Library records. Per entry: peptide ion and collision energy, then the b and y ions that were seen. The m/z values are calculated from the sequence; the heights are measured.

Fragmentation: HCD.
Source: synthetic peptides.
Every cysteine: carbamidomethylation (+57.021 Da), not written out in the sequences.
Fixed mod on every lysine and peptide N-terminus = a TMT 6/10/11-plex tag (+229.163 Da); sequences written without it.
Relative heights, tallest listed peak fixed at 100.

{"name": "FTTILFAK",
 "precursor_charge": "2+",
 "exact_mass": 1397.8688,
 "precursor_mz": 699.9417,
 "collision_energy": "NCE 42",
 "mz": [376.276, 377.239, 447.313, 478.286, 579.334, 594.381, 692.418, 707.465, 805.502, 820.549, 921.597, 952.570, 1022.645, 1023.608],
 "intensity": [91, 92, 72, 55, 100, 64, 66, 45, 51, 12, 9, 14, 10, 9],
 "label": ["y1", "b1", "y2", "b2", "b3", "y3", "b4", "y4", "b5", "y5", "y6", "b6", "y7", "b7"]}

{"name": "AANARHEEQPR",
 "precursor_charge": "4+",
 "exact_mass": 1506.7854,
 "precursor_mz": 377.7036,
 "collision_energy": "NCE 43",
 "mz": [136.589, 175.119, 272.172, 301.207, 357.216, 372.244, 400.230, 425.746, 486.287, 490.267, 529.273, 557.324, 713.426, 795.374],
 "intensity": [6, 100, 70, 66, 63, 41, 15, 18, 32, 9, 9, 24, 11, 6],
 "label": ["y2++", "y1", "y2", "b1", "b5++", "b2", "y3", "b6++", "b3", "b7++", "y4", "b4", "b5", "y6"]}

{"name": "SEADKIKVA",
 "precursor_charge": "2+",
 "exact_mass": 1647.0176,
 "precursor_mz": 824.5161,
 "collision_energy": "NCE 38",
 "mz": [317.202, 446.245, 495.287, 508.865, 517.282, 546.381, 551.829, 601.897, 632.309, 659.465, 730.458, 779.992, 989.567, 1016.723, 1102.651],
 "intensity": [14, 18, 12, 69, 12, 33, 10, 17, 63, 12, 100, 48, 18, 31, 23],
 "label": ["b1", "b2", "b5++", "y5++", "b3", "y3", "b6++", "y7++", "b4", "y4", "b7++", "b8++", "b5", "y5", "b6"]}

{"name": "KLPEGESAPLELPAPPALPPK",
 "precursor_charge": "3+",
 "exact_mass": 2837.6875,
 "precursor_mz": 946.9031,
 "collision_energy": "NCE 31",
 "mz": [285.694, 376.276, 426.281, 473.328, 474.808, 556.839, 558.853, 570.381, 600.355, 615.395, 635.874, 683.465, 684.400, 700.512, 740.942, 754.502, 805.464, 851.555, 862.006, 910.532, 946.051, 948.608, 1019.645, 1112.672, 1116.698, 1270.741, 1609.920, 1723.004, 1891.094],
 "intensity": [3, 9, 3, 5, 86, 5, 5, 68, 3, 3, 30, 5, 7, 5, 18, 2, 100, 12, 81, 8, 24, 42, 6, 3, 28, 18, 7, 13, 8],
 "label": ["y3++", "y1", "y6++", "y2", "y7++", "b6++", "y9++", "y3", "b7++", "y10++", "b8++", "y4", "b9++", "b2", "b10++", "y5", "b11++", "y6", "b12++", "b13++", "b14++", "y7", "y8", "b6", "y9", "b8", "b11", "b12", "b14"]}

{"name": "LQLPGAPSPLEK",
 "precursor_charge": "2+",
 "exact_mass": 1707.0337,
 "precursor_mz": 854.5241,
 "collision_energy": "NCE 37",
 "mz": [343.254, 376.276, 450.274, 471.313, 505.318, 562.829, 584.397, 618.402, 619.371, 681.450, 715.455, 738.471, 802.487, 809.508, 899.540, 970.577, 993.593, 1027.599, 1124.651, 1203.730, 1237.735, 1332.772, 1365.794],
 "intensity": [33, 25, 2, 100, 11, 4, 56, 2, 1, 2, 35, 11, 5, 20, 46, 8, 5, 8, 62, 1, 6, 2, 2],
 "label": ["b1", "y1", "y6++", "b2", "y2", "y9++", "b3", "y3", "y10++", "b4", "y4", "b5", "y5", "b6", "y6", "y7", "b8", "y8", "y9", "b10", "y10", "b11", "y11"]}

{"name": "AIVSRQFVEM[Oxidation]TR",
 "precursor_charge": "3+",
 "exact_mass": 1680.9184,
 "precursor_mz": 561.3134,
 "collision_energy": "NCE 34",
 "mz": [175.119, 276.167, 301.207, 378.750, 414.291, 423.202, 442.779, 513.360, 516.314, 552.245, 565.848, 585.290, 600.392, 630.369, 651.313, 691.366, 703.887, 754.411, 756.493, 798.381, 926.440],
 "intensity": [59, 18, 22, 72, 50, 12, 20, 58, 30, 22, 43, 3, 23, 100, 18, 9, 21, 8, 3, 12, 10],
 "label": ["y1", "y2", "b1", "b5++", "b2", "y3", "b6++", "b3", "b7++", "y4", "b8++", "y9++", "b4", "b9++", "y5", "y11++", "b10++", "b11++", "b5", "y6", "y7"]}

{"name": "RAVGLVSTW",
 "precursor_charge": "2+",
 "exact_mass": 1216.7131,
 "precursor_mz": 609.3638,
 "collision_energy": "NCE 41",
 "mz": [205.097, 306.145, 307.203, 363.745, 386.271, 393.177, 413.279, 456.795, 457.308, 507.319, 556.377, 613.398, 726.482, 825.551, 912.583, 1013.630],
 "intensity": [100, 44, 51, 78, 26, 1, 52, 35, 19, 5, 6, 46, 79, 18, 12, 2],
 "label": ["y1", "y2", "b4++", "b5++", "b1", "y3", "b6++", "b7++", "b2", "b8++", "b3", "b4", "b5", "b6", "b7", "b8"]}